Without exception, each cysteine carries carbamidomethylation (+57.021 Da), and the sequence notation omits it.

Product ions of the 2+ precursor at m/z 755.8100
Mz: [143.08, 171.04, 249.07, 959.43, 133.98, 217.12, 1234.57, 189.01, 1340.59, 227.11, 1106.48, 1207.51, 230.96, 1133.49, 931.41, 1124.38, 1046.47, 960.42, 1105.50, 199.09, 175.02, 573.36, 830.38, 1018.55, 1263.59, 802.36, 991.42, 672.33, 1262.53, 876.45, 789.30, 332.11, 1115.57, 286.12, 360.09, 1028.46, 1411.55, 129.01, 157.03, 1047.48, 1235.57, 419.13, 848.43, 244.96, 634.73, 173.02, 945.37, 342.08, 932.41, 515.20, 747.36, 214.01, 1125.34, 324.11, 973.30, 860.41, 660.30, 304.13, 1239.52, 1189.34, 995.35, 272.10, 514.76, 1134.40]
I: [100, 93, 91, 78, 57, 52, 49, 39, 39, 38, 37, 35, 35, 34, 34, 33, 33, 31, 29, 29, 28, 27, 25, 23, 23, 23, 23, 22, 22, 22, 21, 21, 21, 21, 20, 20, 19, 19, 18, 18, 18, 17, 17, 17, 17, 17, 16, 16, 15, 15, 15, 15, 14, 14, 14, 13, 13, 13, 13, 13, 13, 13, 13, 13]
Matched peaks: 133.98 y1+ +D | 249.07 y2+ +D | 995.35 y9+ | 1124.38 y10+ +E | 1239.52 y11+ +D | 1340.59 y12+ +T | 1411.55 y13+ +A | 171.04 b2+ +VA | 272.10 b3+ +T | 672.33 b6+ +DER | 830.38 b8+ +SA | 959.43 b9+ +E | 1046.47 b10+ +S | 1133.49 b11+ +S | 1262.53 b12+ +E | 360.09 y3-H2O+ | 1028.46 b10-H2O+ | 1115.57 b11-H2O+ | 143.08 a2+ | 802.36 a8+ | 1105.50 a11+ | 960.42 b9+ iso1 | 1047.48 b10+ iso1 | 1125.34 y10+ iso1 | 1134.40 b11+ iso1
Top candidate: VATDERSAESSEDD
Confidence in the match: almost certain, 99%
Chemical formula: C57H91N17O31; Mass error: -0.8 ppm; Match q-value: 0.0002; Protein match: Uncharacterized protein NKAPD1 (NKAPD1, Q6ZUT1); Taxon: Homo sapiens; Observed mass: 1509.605 Da; Stretches of unproven order: S7-A8

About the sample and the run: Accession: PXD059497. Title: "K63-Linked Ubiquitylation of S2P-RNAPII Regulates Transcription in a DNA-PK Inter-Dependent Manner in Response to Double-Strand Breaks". Sample from Homo sapiens. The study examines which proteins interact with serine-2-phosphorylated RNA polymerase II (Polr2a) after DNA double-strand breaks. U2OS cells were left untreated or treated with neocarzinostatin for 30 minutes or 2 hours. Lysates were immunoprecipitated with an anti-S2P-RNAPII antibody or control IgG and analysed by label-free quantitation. Conditions of this sample: strain: U2OS; material: cell lysate immunoprecipitate; treatment: neocarzinostatin; time: 30 min; antibody: S2P-RNAPII; extract: immunoprecipitation, on-bead digestion. Protease for the digest: trypsin. The peptide ions were fragmented by HCD; the mass spectrometer was Orbitrap Fusion Lumos. Fragment m/z values are accurate only to about 0.5.